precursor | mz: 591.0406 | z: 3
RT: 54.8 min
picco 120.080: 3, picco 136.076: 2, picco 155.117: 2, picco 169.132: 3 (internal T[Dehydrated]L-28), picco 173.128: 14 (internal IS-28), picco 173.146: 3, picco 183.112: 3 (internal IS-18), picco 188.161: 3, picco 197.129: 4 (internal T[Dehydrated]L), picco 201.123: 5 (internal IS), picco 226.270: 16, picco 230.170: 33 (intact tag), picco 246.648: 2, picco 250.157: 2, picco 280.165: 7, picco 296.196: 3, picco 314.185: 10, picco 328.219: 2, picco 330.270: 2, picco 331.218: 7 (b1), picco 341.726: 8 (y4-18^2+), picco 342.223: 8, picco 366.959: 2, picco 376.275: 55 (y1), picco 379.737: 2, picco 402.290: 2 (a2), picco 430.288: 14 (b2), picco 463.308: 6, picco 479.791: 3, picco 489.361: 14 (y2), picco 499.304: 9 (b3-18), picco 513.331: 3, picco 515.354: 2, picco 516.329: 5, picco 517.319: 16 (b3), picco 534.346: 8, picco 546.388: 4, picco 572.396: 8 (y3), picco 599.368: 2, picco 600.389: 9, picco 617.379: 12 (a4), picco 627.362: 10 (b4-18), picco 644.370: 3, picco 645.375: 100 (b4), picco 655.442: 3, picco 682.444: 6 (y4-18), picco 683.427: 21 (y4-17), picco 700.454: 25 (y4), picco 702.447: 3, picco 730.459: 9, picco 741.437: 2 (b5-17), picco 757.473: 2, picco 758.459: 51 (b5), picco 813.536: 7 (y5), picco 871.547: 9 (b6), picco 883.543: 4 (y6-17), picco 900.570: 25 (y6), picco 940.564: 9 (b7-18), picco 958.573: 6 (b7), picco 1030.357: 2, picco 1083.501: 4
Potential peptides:
  [TMT6plex]-TVSQIISLQT[Dehydrated]LK[TMT6plex] (90%)
Share of listed intensity explained: 78%
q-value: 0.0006

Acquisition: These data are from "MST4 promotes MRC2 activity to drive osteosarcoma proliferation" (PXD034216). The sample was taken from Homo sapiens. The sample: strain: SaOS-2; material: osteosarcoma cells; tmt mix: MST4 overexpression and empty vector control, three replicates each. Protease: trypsin. The fragmentation method was HCD, and the measurements were made on Orbitrap Fusion.